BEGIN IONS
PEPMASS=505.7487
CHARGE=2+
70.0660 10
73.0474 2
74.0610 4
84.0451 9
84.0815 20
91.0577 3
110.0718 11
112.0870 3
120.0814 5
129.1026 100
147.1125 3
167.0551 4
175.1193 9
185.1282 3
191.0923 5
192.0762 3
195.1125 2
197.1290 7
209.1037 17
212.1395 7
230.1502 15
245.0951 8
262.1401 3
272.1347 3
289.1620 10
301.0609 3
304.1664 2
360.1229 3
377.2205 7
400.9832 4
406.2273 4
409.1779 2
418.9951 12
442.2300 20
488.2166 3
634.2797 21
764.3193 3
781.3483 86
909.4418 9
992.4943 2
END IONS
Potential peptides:
- TKFESENR	0.99
PTMs: none; Molecular formula: C42H67N13O16; Monoisotopic mass: 1009.4829 Da; Mass error: -0.0 ppm; Intensity explained: 47%; Neutral mass: 1009.483 Da
Interpreted peaks:
* 175.12 = y1
* 289.16 = y2
* 634.28 = y5
* 781.35 = y6
* 909.44 = y7
* 230.15 = b2
* 377.22 = b3
* 272.13 = y2-NH3
* 764.32 = y6-NH3
* 212.14 = b2-H2O
* 74.06 = a1
* 84.05 = Imm-E-H2O
* 84.08 = Imm-K-NH3
* 112.09 = Imm-R-NH3
* 120.08 = Imm-F

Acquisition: In terms of species, the sample is from Streptomyces rimosus subsp. rimosus. Experimental condition: material: cells. Enzyme used for proteolysis: trypsin. MS instrument: Q Exactive HF. Processing: isotope clusters collapsed and converted to charge 1; other peaks left as measured.